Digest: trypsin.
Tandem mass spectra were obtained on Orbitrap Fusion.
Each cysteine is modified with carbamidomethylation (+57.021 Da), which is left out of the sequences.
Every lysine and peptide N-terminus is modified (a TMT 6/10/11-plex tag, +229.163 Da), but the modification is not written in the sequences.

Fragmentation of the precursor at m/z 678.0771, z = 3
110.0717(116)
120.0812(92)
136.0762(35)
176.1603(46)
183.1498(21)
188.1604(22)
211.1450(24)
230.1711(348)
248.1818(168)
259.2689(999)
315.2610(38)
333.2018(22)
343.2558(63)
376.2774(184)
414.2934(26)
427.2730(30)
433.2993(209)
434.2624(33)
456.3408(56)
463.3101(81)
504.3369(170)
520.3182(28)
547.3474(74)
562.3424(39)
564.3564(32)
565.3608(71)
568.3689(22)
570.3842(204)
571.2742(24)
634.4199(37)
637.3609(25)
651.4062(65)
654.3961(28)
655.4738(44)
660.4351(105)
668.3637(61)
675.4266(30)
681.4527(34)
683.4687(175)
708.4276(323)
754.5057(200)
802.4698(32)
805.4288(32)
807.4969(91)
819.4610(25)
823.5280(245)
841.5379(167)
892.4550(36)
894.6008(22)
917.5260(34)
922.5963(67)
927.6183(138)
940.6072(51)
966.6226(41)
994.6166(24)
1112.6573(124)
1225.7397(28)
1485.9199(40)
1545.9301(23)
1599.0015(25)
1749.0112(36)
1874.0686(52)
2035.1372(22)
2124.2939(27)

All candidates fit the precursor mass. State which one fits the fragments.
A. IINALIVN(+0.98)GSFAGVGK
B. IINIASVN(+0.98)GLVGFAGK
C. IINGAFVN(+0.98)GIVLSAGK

B
b and y ions with a match: 9 for A, 15 for B and 6 for C.

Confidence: 95%
Fragment ions: 376.2774: y_1 | 433.2993: y_2 | 504.3369: y_3 | 651.4062: y_4 | 708.4276: y_5 | 807.4969: y_6 | 343.2558: b_1 | 456.3408: b_2 | 570.3842: b_3 | 683.4687: b_4 | 754.5057: b_5 | 841.5379: b_6 | 940.6072: b_7 | 1112.6573: b_9 | 1225.7397: b_10 | 823.5280: b_6-H2O | 922.5963: b_7-H2O | 315.2610: a_1 | 655.4738: a_4 | 120.0812: F immonium | 230.1711: whole tag